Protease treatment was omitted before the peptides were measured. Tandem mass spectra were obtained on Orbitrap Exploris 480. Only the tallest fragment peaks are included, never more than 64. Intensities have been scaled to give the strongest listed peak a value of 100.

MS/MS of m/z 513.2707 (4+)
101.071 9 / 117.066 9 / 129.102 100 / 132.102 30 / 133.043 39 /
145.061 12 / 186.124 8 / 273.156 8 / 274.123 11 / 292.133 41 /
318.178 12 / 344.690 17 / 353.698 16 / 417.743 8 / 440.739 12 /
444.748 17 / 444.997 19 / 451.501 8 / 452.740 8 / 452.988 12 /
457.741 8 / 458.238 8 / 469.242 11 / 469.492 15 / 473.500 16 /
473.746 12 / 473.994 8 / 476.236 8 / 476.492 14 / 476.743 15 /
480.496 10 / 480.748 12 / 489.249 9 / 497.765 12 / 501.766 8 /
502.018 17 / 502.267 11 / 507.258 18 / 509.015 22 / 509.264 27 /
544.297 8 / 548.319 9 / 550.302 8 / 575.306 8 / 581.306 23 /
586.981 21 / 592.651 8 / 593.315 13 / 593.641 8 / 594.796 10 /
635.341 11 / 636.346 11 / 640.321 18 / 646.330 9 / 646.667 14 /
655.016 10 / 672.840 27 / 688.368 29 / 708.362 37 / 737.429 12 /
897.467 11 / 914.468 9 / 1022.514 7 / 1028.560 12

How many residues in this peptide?
Number of residues: 19.

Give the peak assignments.
132.102: y1 +L, 292.133: y2 +C(+57.02), 1028.560: y9, 594.796: y10++ +C(+57.02), 672.840: y12++ +GV, 708.362: y13++ +A, 593.315: y16+++ +SFK, 655.016: y18+++ +GK, 145.061: b2 +SG, 273.156: b3 +K, 507.258: b5 +SF, 635.341: b6 +K, 318.178: b6++, 353.698: b7++ +A, 1022.514: b10 +GVC(+57.02), 544.297: b16+++, 586.981: b17+++ +Q, 640.321: b18+++ +C(+57.02), 274.123: y2-H2O, 914.468: y8-NH3, 457.741: y8-NH3++, 489.249: b5-H2O, 688.368: b7-H2O, 344.690: b7-H2O++, 117.066: a2, 509.015: precursor-NH3++++, 186.124: int GK, 101.071: Q immonium, 133.043: C(cam) immonium, 458.238: y8-NH3++ isotope, 509.264: precursor-NH3++++ isotope

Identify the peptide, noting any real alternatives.
SGKSFKAGVC(+57.02)PPKKSAQC(+57.02)L
Confidence: 0.99

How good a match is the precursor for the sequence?
Computed m/z 513.2698, giving +1.8 ppm error.

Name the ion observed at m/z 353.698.
m/z 353.698 represents b7++, namely the first 7 residues (SGKSFKA), charge 2+.